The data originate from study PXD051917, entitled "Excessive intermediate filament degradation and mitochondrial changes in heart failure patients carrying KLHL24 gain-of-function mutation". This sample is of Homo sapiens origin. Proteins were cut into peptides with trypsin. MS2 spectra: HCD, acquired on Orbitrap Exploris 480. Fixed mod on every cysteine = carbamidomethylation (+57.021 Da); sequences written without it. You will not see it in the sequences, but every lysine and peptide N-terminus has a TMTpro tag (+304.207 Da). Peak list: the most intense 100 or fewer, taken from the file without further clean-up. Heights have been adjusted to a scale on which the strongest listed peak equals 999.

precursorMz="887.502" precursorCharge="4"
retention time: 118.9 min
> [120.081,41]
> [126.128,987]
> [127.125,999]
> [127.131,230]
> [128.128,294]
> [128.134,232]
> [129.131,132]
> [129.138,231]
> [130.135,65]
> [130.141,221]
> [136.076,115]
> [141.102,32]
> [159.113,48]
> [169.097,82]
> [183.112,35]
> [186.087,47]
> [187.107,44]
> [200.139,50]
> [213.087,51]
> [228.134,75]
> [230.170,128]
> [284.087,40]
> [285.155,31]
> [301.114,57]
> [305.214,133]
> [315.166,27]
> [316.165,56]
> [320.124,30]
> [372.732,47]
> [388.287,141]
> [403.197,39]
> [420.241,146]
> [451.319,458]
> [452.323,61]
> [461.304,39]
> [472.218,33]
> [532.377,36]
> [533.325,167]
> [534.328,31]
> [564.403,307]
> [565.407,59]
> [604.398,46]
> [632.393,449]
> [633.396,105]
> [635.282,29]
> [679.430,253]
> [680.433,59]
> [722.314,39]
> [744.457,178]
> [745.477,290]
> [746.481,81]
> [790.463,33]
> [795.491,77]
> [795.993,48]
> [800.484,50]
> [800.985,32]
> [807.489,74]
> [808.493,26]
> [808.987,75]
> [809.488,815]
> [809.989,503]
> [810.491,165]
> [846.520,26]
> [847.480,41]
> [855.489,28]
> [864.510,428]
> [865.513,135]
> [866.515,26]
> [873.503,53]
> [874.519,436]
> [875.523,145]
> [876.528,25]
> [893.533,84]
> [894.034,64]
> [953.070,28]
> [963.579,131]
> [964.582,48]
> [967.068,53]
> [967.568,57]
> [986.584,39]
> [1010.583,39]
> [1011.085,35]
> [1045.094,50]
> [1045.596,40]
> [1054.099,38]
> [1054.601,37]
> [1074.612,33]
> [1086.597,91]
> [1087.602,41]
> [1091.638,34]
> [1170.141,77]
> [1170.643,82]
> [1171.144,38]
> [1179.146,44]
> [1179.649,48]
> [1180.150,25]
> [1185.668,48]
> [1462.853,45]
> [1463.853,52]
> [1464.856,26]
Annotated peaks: 120.081 immonium F, 126.128 reporter, 127.125 reporter, 127.131 reporter, 128.128 reporter, 128.134 reporter, 129.131 reporter, 129.138 reporter, 130.135 reporter, 130.141 reporter, 136.076 immonium Y, 141.102 int. PA-CO, 159.113 int. SV-CO, 169.097 int. PA, 186.087 int. GQ, 187.107 int. SV, 200.139 int. VQ-CO, 213.087 int. PD, 228.134 int. VQ, 285.155 int. QVG, 301.114 int. GQD, 305.214 cleaved tag, 315.166 int. SVQ, 316.165 int. PAF, 403.197 int. PAFS, 420.241 b1, 451.319 y1, 452.323 y1 13C, 532.377 int. VK, 533.325 b2, 534.328 b2 13C, 564.403 y2, 565.407 y2 13C, 604.398 a3, 632.393 b3, 633.396 b3 13C, 679.430 y3, 680.433 y3 13C, 744.457 int. PDVK, 745.477 b4, 746.481 b4 13C, 790.463 y4-NH3, 800.484 b9-H2O(2+), 800.985 b9-H2O(2+) 13C, 807.489 y4, 808.493 y4 13C, 809.488 b9(2+), 809.989 b9(2+) 13C, 810.491 b9(2+) 13C2, 846.520 a5, 847.480 y5-NH3, 864.510 y5, 865.513 y5 13C, 866.515 y5 13C2, 874.519 b5, 875.523 b5 13C, 876.528 b5 13C2, 893.533 b11(2+), 894.034 b11(2+) 13C, 963.579 y6, 964.582 y6 13C, 967.068 b12(2+), 967.568 b12(2+) 13C, 1010.583 b13(2+), 1011.085 b13(2+) 13C, 1045.094 b14-H2O(2+), 1045.596 b14-H2O(2+) 13C, 1054.099 b14(2+), 1054.601 b14(2+) 13C, 1074.612 y7-NH3, 1086.597 b7, 1087.602 b7 13C, 1091.638 y7, 1170.141 b16-H2O(2+), 1170.643 b16-H2O(2+) 13C, 1171.144 b16-H2O(2+) 13C2, 1179.146 b16(2+), 1179.649 b16(2+) 13C, 1180.150 b16(2+) 13C2, 1185.668 b8
Matches:
1. DLVIEPDVKPAFSSYSVQVGQDLK, probability 99%
Modified residues: only the fixed ones
Formula: C143[13C]21H263N31[15N]6O48
Theoretical neutral mass: 3545.9803 Da
Intensity explained: 92%
Cleavages seen: 20 of 23
Taxon: Homo sapiens
Stretches of unproven order: P6-D7, P10-A11, Y15-S16